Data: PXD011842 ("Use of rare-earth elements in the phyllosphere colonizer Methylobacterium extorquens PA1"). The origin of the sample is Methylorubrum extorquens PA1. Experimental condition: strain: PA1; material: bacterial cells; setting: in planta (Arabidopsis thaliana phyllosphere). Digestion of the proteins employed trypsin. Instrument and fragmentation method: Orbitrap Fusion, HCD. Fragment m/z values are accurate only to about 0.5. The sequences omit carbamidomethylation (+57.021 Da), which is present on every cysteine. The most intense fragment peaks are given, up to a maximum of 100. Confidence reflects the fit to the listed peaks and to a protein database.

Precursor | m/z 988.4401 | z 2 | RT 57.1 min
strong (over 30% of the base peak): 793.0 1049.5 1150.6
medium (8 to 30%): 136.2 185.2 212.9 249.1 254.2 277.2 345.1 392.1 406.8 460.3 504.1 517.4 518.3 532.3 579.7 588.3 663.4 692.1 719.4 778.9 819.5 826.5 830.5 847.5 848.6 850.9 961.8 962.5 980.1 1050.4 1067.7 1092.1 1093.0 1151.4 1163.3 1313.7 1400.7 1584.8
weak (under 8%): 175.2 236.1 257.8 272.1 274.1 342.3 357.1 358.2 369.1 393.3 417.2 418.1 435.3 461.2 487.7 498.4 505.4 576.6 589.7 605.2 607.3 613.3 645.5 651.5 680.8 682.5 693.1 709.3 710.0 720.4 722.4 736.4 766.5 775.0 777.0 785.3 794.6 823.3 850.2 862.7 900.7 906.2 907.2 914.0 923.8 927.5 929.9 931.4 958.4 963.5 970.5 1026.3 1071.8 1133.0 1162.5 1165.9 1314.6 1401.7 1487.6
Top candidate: LYDP[+15.9949]ASYTSDQMAGDAVR, high, 99%
Molecular formula: C83H126N22O32S | Monoisotopic mass: 1974.8629 Da | Error: +1.4 ppm | Matched intensity: 55% | Bonds covered: 15 of 17
Ion assignments: 136.2 (imm(Y)) | 175.2 (y1) | 249.1 (a2) | 274.1 (y2) | 277.2 (b2) | 392.1 (b3) | 393.3 (b3+i) | 460.3 (y4) | 505.4 (b4) | 517.4 (y5) | 588.3 (y6) | 645.5 (b6-H2O) | 663.4 (b6) | 692.1 (y13-H2O^2) | 719.4 (y7) | 736.4 (y14^2) | 793.0 (y15^2) | 826.5 (b7) | 830.5 (y8-NH3) | 847.5 (y8) | 848.6 (y8+i) | 927.5 (b8) | 962.5 (y9) | 963.5 (y9+i) | 1049.5 (y10) | 1050.4 (y10+i) | 1150.6 (y11) | 1151.4 (y11+i) | 1313.7 (y12) | 1314.6 (y12+i) | 1400.7 (y13) | 1401.7 (y13+i) | 1584.8 (y15)